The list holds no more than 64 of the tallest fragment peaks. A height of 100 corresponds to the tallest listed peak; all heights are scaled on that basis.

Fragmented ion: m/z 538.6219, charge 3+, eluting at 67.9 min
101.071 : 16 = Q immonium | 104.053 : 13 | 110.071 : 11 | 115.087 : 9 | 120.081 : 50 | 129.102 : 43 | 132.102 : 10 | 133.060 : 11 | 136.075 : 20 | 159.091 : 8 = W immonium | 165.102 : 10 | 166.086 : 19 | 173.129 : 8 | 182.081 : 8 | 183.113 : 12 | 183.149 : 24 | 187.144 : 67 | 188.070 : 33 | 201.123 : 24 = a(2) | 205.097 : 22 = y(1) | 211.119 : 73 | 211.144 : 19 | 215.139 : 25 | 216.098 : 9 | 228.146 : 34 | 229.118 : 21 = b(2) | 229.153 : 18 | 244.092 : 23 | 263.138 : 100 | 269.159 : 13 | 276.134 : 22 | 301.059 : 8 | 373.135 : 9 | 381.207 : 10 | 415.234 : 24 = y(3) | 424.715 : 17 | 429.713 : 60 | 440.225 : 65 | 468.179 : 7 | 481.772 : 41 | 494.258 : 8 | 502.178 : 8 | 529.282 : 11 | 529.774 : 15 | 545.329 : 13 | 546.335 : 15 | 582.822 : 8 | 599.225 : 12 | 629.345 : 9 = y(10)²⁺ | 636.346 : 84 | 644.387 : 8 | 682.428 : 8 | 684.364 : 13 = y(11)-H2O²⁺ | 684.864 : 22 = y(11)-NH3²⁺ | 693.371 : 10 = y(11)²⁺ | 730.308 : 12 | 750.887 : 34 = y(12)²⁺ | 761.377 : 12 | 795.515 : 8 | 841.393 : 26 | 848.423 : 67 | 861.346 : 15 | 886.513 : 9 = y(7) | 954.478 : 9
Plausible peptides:
1. IDQEELNKTKPIW | 90%
Mods: none
Molecular formula: C73H116N18O23
Theoretical neutral mass: 1612.8461 Da
Precursor error: -1.4 ppm
Explained intensity: 15%
Bond coverage: 6 of 12

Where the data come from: The origin of the sample is Homo sapiens. Sarkosyl-insoluble filaments were extracted from cortex of individuals with FTLD-TDP Type C and analysed by chymotryptic peptide mass spectrometry. The aim was to identify the proteins that make up the filaments, including ANXA11 together with TDP-43. Runs are STAGE-tip peptide fractions from two individuals. Experimental condition: material: prefrontal cortex, sarkosyl-insoluble filament extract; clinical group: FTLD-TDP type C; extract: sarkosyl-insoluble, chymotrypsin digest; fraction: 2. Digest: chymotrypsin. Measured on Q Exactive Plus (HCD).